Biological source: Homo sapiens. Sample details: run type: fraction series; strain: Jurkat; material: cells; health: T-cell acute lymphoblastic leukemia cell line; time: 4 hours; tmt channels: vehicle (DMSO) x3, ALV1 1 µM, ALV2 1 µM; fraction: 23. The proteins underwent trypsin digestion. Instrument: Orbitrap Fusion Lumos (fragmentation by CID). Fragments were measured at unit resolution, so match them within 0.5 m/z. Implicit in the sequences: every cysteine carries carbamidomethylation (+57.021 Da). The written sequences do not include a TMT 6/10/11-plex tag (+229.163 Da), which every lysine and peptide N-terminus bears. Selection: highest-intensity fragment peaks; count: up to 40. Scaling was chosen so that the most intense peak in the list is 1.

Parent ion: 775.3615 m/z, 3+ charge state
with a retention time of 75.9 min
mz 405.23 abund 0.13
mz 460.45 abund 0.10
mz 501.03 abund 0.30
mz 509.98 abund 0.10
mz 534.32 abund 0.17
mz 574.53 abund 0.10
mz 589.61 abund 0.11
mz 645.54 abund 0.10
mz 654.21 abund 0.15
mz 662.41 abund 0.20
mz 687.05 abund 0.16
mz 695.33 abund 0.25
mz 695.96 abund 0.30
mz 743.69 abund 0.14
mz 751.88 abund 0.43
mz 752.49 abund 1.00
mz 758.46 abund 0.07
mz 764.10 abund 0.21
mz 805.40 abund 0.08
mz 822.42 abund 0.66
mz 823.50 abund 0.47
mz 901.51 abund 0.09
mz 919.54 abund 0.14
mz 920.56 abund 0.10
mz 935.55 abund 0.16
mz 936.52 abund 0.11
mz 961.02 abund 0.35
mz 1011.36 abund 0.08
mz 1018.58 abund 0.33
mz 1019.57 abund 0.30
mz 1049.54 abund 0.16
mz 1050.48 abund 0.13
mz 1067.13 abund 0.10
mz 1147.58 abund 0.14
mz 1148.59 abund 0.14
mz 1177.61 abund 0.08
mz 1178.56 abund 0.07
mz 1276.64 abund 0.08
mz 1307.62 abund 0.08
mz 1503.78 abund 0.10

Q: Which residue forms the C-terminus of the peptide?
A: R (arginine).

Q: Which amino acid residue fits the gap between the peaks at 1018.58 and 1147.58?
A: Here the gap is 129.00, a match for glutamate (E) with its residue mass of 129.04.

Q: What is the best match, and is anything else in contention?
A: LAECDTVEQNICQETER
Confidence: 0.99
Competing matches: none in contention

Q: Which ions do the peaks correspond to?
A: 405.23 y3, 534.32 y4, 662.41 y5, 822.42 y6, 935.55 y7, 1049.54 y8, 1177.61 y9, 589.61 y9^2+, 654.21 y10^2+, 919.54 b6, 460.45 b6^2+, 1018.58 b7, 509.98 b7^2+, 1147.58 b8, 574.53 b8^2+, 695.33 b10^2+, 751.88 b11^2+, 1011.36 b15^2+, 805.40 y6-NH3, 901.51 b6-H2O, 920.56 b6 isotope, 936.52 y7 isotope, 1050.48 y8 isotope, 1178.56 y9 isotope